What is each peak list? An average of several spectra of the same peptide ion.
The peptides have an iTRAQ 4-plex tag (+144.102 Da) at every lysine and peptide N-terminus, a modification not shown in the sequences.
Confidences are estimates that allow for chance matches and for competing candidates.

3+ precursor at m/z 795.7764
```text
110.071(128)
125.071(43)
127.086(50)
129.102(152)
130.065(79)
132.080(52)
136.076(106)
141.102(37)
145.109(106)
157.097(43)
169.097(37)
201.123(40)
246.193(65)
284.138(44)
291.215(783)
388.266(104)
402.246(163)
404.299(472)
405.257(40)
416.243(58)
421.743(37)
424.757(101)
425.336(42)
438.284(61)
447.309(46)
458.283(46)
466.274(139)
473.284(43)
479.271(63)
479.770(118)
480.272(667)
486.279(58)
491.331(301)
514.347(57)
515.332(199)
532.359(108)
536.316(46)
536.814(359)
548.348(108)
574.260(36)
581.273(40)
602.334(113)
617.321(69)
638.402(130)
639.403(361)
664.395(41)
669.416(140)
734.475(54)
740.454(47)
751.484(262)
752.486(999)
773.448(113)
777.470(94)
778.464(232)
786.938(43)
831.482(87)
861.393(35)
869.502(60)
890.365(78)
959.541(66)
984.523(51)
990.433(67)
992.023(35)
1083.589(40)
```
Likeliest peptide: KMPWQLMVVDEAHQLK
Match probability: 99%
Modifications: only the fixed ones | Stretches of unproven order: K1-M2, P3-W4
Peak annotations:
  110.07 immonium H
  145.11 cleaved tag
  284.14 internal PW
  291.22 y1+
  404.30 y2+
  416.24 b4++
  480.27 b5++
  514.35 y3-H2O+
  515.33 y3-NH3+
  532.36 y3+
  536.81 b6++
  548.35 b2+
  602.33 b7++
  669.42 y4+
  740.45 y5+
  831.48 b4+
  869.50 y6+
  959.54 b5+
  984.52 y7+
  1083.59 y8+

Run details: The sample comes from Plasmodium falciparum. Frag. method: HCD.